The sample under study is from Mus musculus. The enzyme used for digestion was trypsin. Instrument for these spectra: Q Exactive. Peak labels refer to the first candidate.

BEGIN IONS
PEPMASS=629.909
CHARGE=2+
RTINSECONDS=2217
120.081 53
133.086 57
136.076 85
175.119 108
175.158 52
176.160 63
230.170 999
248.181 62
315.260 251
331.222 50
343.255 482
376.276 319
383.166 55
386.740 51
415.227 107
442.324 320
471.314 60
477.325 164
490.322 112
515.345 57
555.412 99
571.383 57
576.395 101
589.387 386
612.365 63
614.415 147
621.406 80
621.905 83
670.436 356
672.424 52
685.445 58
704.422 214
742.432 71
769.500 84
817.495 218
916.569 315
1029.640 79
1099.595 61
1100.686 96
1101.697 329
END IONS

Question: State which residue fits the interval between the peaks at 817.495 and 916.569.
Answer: A residue mass of 99.068, that of valine (V), matches the observed gap of 99.074.

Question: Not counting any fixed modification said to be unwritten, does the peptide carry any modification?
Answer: Yes, it bears a TMT 6/10/11-plex tag on the N-terminus and a TMT 6/10/11-plex tag on K7.

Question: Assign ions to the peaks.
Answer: y1 at 376.276, y2 at 490.322, y3 at 589.387, y4 at 704.422, y5 at 817.495, y6 at 916.569, b1 at 343.255, b2 at 442.324, b3 at 555.412, b4 at 670.436, b5 at 769.500, a1 at 315.260, prec-NH3^2+ at 621.406, cleaved tag at 230.170, prec-NH3^2+ iso1 at 621.905

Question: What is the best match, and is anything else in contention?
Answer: [TMT6plex]-IVLDVNK[TMT6plex] [firm]